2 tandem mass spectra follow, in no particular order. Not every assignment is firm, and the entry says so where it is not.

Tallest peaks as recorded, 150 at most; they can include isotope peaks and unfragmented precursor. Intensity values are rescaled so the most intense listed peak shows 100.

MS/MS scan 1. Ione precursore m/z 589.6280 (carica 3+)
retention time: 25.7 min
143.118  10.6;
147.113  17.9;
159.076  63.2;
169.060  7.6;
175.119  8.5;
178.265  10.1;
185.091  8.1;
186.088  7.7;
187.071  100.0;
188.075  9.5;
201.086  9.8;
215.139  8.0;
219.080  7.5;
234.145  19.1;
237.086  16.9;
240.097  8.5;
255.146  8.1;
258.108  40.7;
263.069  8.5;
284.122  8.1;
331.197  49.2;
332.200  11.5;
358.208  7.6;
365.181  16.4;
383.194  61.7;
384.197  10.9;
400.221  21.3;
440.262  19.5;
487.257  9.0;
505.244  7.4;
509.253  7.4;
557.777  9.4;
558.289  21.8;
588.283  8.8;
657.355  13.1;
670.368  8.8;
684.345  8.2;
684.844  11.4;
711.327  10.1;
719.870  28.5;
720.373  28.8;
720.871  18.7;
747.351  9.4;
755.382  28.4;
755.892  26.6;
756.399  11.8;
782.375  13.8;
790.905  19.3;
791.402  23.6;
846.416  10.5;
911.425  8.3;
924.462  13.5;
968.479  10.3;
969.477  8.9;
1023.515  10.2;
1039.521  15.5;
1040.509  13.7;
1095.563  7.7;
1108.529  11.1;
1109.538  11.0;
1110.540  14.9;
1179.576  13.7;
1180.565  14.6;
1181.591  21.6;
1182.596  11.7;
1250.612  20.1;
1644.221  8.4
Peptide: GEAAAERPGEAAVASS[Dehydrated]PSK - 80% / GEAAAERPGEAAVAS[Dehydrated]SPSK - 5%
Positional isomers that this scan does not fully resolve.
Ion assignments, taking the likeliest candidate:
| m/z | ion |
|---|---|
| 147.113 | y1 |
| 159.076 | a2 |
| 169.060 | b2-H2O |
| 185.091 | PS internal |
| 187.071 | b2 |
| 188.075 | b2 iso1 |
| 201.086 | EA internal |
| 234.145 | y2 |
| 240.097 | b3-H2O |
| 258.108 | b3 |
| 284.122 | PGE internal |
| 331.197 | y3 |
| 332.200 | y3 iso1 |
| 383.194 | y4-NH3 |
| 384.197 | y4-NH3 iso1 |
| 400.221 | y4 |
| 487.257 | y5 |
| 558.289 | y6 |
| 657.355 | y7 |
| 684.345 | y14++ |
| 684.844 | y14++ iso1 |
| 719.870 | y15++ |
| 720.373 | y15++ iso1 |
| 720.871 | y15++ iso2 |
| 755.382 | y16++ |
| 782.375 | b8 |
| 790.905 | y17++ |
| 791.402 | y17++ iso1 |
| 846.416 | y18-H2O++ |
| 968.479 | y11-NH3 |
| 969.477 | y11-NH3 iso1 |

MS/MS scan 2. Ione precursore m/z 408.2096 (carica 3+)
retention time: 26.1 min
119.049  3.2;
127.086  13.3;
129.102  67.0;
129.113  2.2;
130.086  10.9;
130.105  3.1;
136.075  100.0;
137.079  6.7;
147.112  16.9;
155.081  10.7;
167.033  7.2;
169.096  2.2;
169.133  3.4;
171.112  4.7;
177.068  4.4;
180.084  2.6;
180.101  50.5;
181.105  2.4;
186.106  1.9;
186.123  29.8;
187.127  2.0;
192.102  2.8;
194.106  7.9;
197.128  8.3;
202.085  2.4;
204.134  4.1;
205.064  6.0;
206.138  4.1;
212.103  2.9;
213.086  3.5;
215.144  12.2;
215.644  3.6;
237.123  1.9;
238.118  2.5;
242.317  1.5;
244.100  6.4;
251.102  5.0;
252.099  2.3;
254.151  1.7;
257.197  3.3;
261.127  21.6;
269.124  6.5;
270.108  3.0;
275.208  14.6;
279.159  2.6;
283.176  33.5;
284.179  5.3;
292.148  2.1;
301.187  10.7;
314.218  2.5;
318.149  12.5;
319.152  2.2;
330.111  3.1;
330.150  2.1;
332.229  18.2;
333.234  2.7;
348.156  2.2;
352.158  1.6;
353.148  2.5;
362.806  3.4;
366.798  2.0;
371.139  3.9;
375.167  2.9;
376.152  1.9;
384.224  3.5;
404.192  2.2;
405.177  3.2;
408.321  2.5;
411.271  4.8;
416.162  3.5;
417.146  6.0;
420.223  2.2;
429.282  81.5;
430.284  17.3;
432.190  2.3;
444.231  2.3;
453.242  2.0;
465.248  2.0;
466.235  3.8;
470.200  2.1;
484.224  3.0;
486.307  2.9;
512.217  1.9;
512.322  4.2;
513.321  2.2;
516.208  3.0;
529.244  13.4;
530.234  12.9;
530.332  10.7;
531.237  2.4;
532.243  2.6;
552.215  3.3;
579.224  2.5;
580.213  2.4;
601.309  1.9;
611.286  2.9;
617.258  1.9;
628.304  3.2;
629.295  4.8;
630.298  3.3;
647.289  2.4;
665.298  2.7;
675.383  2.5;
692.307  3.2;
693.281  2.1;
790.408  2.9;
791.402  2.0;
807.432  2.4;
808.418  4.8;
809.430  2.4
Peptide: IM[Oxidation]GPN[Deamidated]YTPGKK - 98%
Modifications: oxidation on M2 and deamidation on N5
Molecular formula: C54H87N13O17S
Precursor error: +0.5 ppm
Ion assignments:
| m/z | ion |
|---|---|
| 127.086 | GP-CO internal |
| 129.102 | y1-H2O |
| 130.086 | y1-NH3 |
| 130.105 | y1-H2O iso1 |
| 136.075 | imm Y |
| 137.079 | imm Y iso1 |
| 147.112 | y1 |
| 155.081 | GP internal |
| 177.068 | M[Oxidation]G-CO internal |
| 186.123 | GK internal |
| 187.127 | GK internal iso1 |
| 197.128 | b2-CH4SO |
| 205.064 | M[Oxidation]G internal |
| 213.086 | PN[Deamidated] internal |
| 215.144 | y4++ |
| 215.644 | y4++ iso1 |
| 254.151 | b3-CH4SO |
| 257.197 | y2-H2O |
| 261.127 | b2 |
| 270.108 | GPN[Deamidated] internal |
| 275.208 | y2 |
| 283.176 | PGK internal |
| 284.179 | PGK internal iso1 |
| 314.218 | y3-H2O |
| 318.149 | b3 |
| 319.152 | b3 iso1 |
| 332.229 | y3 |
| 333.234 | y3 iso1 |
| 376.152 | PN[Deamidated]Y internal |
| 384.224 | TPGK internal |
| 411.271 | y4-H2O |
| 417.146 | M[Oxidation]GPN[Deamidated] internal |
| 429.282 | y4 |
| 430.284 | y4 iso1 |
| 444.231 | y8-H2O++ |
| 453.242 | y8++ |
| 512.217 | b5-H2O |
| 512.322 | y5-H2O |
| 513.321 | y5-H2O iso1 |
| 530.234 | b5 |
| 530.332 | y5 |
| 531.237 | b5 iso1 |
| 629.295 | b6-CH4SO |
| 630.298 | b6-CH4SO iso1 |
| 665.298 | a6 |
| 675.383 | y6-H2O |
| 693.281 | b6 |
| 790.408 | y7-H2O |
| 808.418 | y7 |

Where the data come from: Material from Homo sapiens was analysed. Sample conditions: strain: OSU-CLL; material: cells; treatment: alkyne-tagged analog 19; time: 2 h; extract: click-chemistry biotin azide streptavidin pull-down, tryptic digest. The digesting enzyme was trypsin. These are HCD spectra acquired on Orbitrap Fusion Lumos.